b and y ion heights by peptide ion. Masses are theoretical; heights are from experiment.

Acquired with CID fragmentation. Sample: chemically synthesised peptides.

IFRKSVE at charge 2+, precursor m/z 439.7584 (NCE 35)
[148.060, 19] = y1
[231.632, 1] = y4++
[247.129, 11] = y2
[261.160, 8] = b2
[273.182, 1] = b4++
[309.682, 2] = y5++
[316.698, 2] = b5++
[334.161, 4] = y3
[366.232, 100] = b6++
[383.216, 27] = y6++
[417.261, 32] = b3
[462.256, 4] = y4
[545.356, 30] = b4
[618.357, 37] = y5
[632.388, 12] = b5
[731.456, 35] = b6
[765.425, 13] = y6

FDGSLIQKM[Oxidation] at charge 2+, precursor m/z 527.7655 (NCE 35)
[166.053, 26] = y1
[263.103, 47] = b2
[294.148, 77] = y2
[320.124, 12] = b3
[324.691, 2] = y5++
[396.718, 14] = y7++
[407.156, 19] = b4
[422.207, 94] = y3
[445.243, 7] = b8++
[454.231, 6] = y8++
[520.240, 23] = b5
[535.291, 75] = y4
[633.324, 38] = b6
[648.375, 59] = y5
[735.407, 12] = y6
[761.383, 30] = b7
[792.428, 100] = y7
[889.478, 45] = b8
[907.455, 14] = y8

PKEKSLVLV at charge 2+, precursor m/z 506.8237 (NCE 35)
[226.155, 5] = b2
[231.170, 11] = y2
[355.198, 4] = b3
[391.742, 9] = b7++
[448.284, 100] = b8++
[458.297, 5] = y8++
[483.293, 6] = b4
[658.450, 3] = y6
[683.409, 7] = b6
[782.477, 28] = b7
[787.492, 13] = y7
[895.561, 6] = b8
[915.587, 1] = y8

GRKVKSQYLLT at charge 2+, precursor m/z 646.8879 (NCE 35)
[441.293, 2] = b4
[474.275, 5] = b8++
[476.279, 2] = y8++
[530.817, 37] = b9++
[569.388, 8] = b5
[587.359, 100] = b10++
[618.377, 3] = y10++
[637.356, 2] = y5
[784.479, 3] = b7
[947.542, 3] = b8
[1060.626, 2] = b9

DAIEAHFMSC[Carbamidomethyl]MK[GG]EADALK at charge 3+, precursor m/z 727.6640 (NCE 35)
[260.197, 3] = y2
[300.155, 8] = b3
[331.234, 17] = y3
[429.198, 5] = b4
[444.743, 12] = y7++
[446.261, 10] = y4
[458.205, 2] = b8++
[500.235, 5] = b5
[501.721, 6] = b9++
[510.263, 15] = y8++
[517.298, 21] = y5
[581.736, 9] = b10++
[590.278, 17] = y9++
[633.794, 17] = y10++
[637.294, 10] = b6
[646.341, 49] = y6
[647.257, 16] = b11++
[699.315, 21] = y11++
[768.326, 12] = b12++
[772.849, 15] = y12++
[784.362, 20] = b7
[832.847, 12] = b13++
[841.378, 27] = y13++
[868.365, 17] = b14++
[876.897, 25] = y14++
[888.479, 29] = y7
[915.403, 26] = b8
[925.879, 26] = b15++
[941.418, 100] = y15++
[961.398, 9] = b16++
[997.960, 41] = y16++
[1002.435, 13] = b9
[1017.940, 26] = b17++
[1019.519, 21] = y8
[1033.479, 4] = y17++
[1162.466, 8] = b10
[1179.550, 3] = y9
[1266.582, 4] = y10
[1293.506, 13] = b11
[1397.622, 3] = y11

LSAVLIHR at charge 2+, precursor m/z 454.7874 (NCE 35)
[175.119, 53] = y1
[201.123, 18] = b2
[269.677, 10] = y4++
[272.160, 18] = b3
[312.178, 26] = y2
[319.211, 10] = y5++
[354.729, 59] = y6++
[367.732, 7] = b7++
[371.229, 71] = b4
[398.245, 58] = y7++
[425.262, 67] = y3
[484.313, 16] = b5
[538.346, 100] = y4
[597.397, 9] = b6
[637.414, 28] = y5
[708.452, 34] = y6
[734.456, 19] = b7
[795.484, 9] = y7

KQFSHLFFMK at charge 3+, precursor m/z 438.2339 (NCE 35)
[147.113, 8] = y1
[213.114, 8] = y3++
[257.161, 2] = b2
[278.153, 5] = y2
[314.664, 18] = b5++
[343.191, 13] = y5++
[371.206, 9] = b6++
[404.229, 3] = b3
[411.720, 7] = y6++
[425.222, 15] = y3
[444.740, 4] = b7++
[455.236, 6] = y7++
[491.261, 7] = b4
[518.274, 26] = b8++
[528.770, 19] = y8++
[572.290, 55] = y4
[583.794, 100] = b9++
[592.800, 55] = y9++
[628.320, 20] = b5
[685.374, 30] = y5
[822.433, 2] = y6
[888.473, 1] = b7
[909.465, 2] = y7

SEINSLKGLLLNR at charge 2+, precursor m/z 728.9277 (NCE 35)
[217.082, 3] = b2
[289.162, 13] = y2
[330.166, 5] = b3
[343.221, 1] = y6++
[386.714, 1] = b7++
[402.246, 36] = y3
[407.269, 2] = y7++
[415.224, 2] = b8++
[444.209, 3] = b4
[463.811, 13] = y8++
[507.327, 1] = y9++
[515.330, 45] = y4
[528.308, 5] = b10++
[531.241, 2] = b5
[564.348, 30] = y10++
[620.890, 33] = y11++
[628.414, 13] = y5
[641.872, 5] = b12++
[644.325, 4] = b6
[685.436, 100] = y6
[772.420, 29] = b7
[813.531, 3] = y7
[829.441, 6] = b8
[926.615, 1] = y8
[942.525, 21] = b9
[1013.647, 2] = y9
[1055.609, 23] = b10
[1127.690, 24] = y10
[1168.694, 19] = b11
[1240.774, 4] = y11
[1282.737, 8] = b12

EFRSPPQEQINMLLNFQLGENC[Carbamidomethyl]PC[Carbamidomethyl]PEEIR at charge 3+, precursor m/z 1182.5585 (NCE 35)
[417.246, 6] = y3
[433.219, 3] = b3
[450.716, 2] = y7++
[520.251, 5] = b4
[530.731, 3] = y8++
[546.288, 2] = y4
[550.262, 1] = b9++
[617.304, 2] = b5
[643.341, 35] = y5
[663.826, 1] = b11++
[680.785, 3] = y11++
[714.357, 1] = b6
[729.346, 8] = b12++
[737.327, 4] = y12++
[785.888, 6] = b13++
[801.356, 6] = y13++
[803.372, 9] = y6
[842.416, 16] = b7
[874.890, 4] = y14++
[899.451, 13] = b15++
[900.424, 100] = y7
[931.912, 7] = y15++
[971.458, 7] = b8
[972.985, 13] = b16++
[988.454, 11] = y16++
[1037.015, 13] = b17++
[1044.996, 6] = y17++
[1060.455, 33] = y8
[1093.557, 44] = b18++
[1099.517, 6] = b9
[1110.516, 8] = y18++
[1122.068, 6] = b19++
[1167.537, 6] = y19++
[1174.498, 14] = y9
[1212.601, 15] = b10
[1224.079, 2] = y20++
[1243.610, 7] = b21++
[1288.109, 3] = y21++
[1303.541, 12] = y10
[1323.626, 37] = b22++
[1326.644, 8] = b11
[1352.630, 2] = y22++
[1360.562, 56] = y11
[1372.152, 5] = b23++
[1416.659, 2] = y23++
[1452.167, 5] = b24++
[1457.684, 12] = b12
[1473.646, 25] = y12
[1513.712, 12] = y25++
[1557.228, 7] = y26++
[1565.215, 4] = b26++
[1570.768, 14] = b13
[1601.705, 14] = y13
[1629.736, 10] = b27++
[1683.852, 13] = b14
[1686.278, 8] = b28++
[1748.773, 6] = y14
[1797.895, 5] = b15
[1862.816, 8] = y15
[1944.964, 4] = b16
[1975.900, 4] = y16

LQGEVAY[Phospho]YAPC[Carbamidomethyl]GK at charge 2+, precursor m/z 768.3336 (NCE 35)
[242.150, 6] = b2
[299.171, 3] = b3
[364.165, 3] = y3
[428.214, 8] = b4
[461.218, 37] = y4
[469.678, 5] = y7++
[505.196, 2] = y8++
[527.282, 16] = b5
[532.255, 23] = y5
[554.730, 2] = y9++
[598.320, 15] = b6
[619.252, 2] = y10++
[647.762, 4] = y11++
[695.318, 15] = y6
[711.792, 6] = y12++
[841.349, 1] = b7
[938.348, 64] = y7
[1004.412, 17] = b8
[1009.385, 100] = y8
[1075.450, 26] = b9
[1108.453, 34] = y9
[1172.502, 1] = b10
[1237.496, 3] = y10
[1294.517, 39] = y11
[1332.533, 6] = b11
[1389.554, 3] = b12

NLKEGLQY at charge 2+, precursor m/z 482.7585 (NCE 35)
[182.081, 60] = y1
[228.134, 36] = b2
[310.140, 22] = y2
[328.192, 2] = b6++
[356.229, 6] = b3
[369.195, 2] = y6++
[392.222, 70] = b7++
[423.224, 3] = y3
[425.737, 5] = y7++
[542.293, 3] = b5
[609.288, 16] = y5
[655.377, 35] = b6
[737.383, 90] = y6
[783.436, 100] = b7
[850.467, 2] = y7

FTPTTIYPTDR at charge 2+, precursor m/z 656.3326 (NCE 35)
[249.123, 2] = b2
[488.246, 8] = y4
[532.275, 100] = y9++
[548.271, 2] = b5
[582.798, 2] = y10++
[651.310, 10] = y5
[764.394, 5] = y6
[824.419, 4] = b7
[865.441, 3] = y7
[1063.542, 9] = y9

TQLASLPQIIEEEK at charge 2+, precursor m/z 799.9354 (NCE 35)
[230.114, 3] = b2
[276.155, 1] = y2
[343.198, 8] = b3
[405.198, 2] = y3
[414.235, 5] = b4
[444.737, 4] = y7++
[493.264, 1] = y8++
[501.267, 6] = b5
[534.241, 9] = y4
[549.806, 2] = y9++
[593.322, 1] = y10++
[614.351, 21] = b6
[628.840, 2] = y11++
[647.325, 7] = y5
[685.382, 8] = y12++
[711.404, 3] = b7
[749.412, 5] = y13++
[760.409, 5] = y6
[839.462, 1] = b8
[888.467, 2] = y7
[952.546, 3] = b9
[985.520, 100] = y8
[1065.630, 3] = b10
[1098.604, 14] = y9
[1185.636, 22] = y10
[1194.673, 1] = b11
[1256.673, 15] = y11
[1323.715, 2] = b12
[1369.757, 14] = y12
[1452.758, 4] = b13

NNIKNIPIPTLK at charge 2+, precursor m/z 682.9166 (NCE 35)
[229.093, 18] = b2
[260.197, 7] = y2
[342.177, 34] = b3
[361.245, 4] = y3
[391.263, 2] = y7++
[454.272, 3] = b8++
[458.297, 88] = y4
[470.272, 4] = b4
[512.332, 5] = y9++
[553.322, 4] = b10++
[568.874, 20] = y10++
[571.381, 5] = y5
[584.315, 14] = b5
[609.864, 4] = b11++
[625.895, 9] = y11++
[668.434, 100] = y6
[697.399, 27] = b6
[781.518, 29] = y7
[794.452, 6] = b7
[895.561, 88] = y8
[907.536, 64] = b8
[1004.589, 2] = b9
[1023.656, 71] = y9
[1105.636, 7] = b10
[1136.740, 13] = y10
[1218.720, 9] = b11